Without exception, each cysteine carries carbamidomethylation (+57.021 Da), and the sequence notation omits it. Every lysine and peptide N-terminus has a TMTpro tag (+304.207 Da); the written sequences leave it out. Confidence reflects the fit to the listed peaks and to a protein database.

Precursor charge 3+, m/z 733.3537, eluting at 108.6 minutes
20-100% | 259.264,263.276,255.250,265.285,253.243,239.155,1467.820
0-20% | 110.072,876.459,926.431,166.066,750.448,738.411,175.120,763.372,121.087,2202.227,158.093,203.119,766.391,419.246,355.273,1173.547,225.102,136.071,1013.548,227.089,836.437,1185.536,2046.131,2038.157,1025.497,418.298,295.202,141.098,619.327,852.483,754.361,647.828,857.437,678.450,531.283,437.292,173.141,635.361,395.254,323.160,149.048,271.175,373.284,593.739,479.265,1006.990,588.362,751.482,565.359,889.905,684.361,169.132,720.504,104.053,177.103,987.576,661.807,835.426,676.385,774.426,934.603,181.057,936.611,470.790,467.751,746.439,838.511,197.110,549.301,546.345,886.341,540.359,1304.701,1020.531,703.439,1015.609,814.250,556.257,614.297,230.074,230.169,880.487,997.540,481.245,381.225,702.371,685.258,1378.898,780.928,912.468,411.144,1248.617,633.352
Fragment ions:
175.120: y1
419.246: y3
763.372: y7
876.459: y8
1173.547: y10
619.327: b3
766.391: b4
926.431: b5
1025.497: b6
1185.536: b7
661.807: b8++
158.093: y1-NH3
271.175: y2-NH3
738.411: a4
104.053: M immonium
110.072: H immonium
Shortlist: {"AENFCVCHLATGDMLR": "90%"}
Mods: only the fixed ones
Precursor error: -0.5 ppm
Intensity explained: 15%
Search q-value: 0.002
Measured neutral mass: 2197.039 Da

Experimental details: Sample organism: Cricetulus griseus. Experimental condition: run type: fraction series; strain: CHO-K1 GS; material: cells; extract: tryptic peptides, high pH reversed-phase fraction; fraction: fraction 3. Digestion enzyme: trypsin. Measured on timsTOF Pro.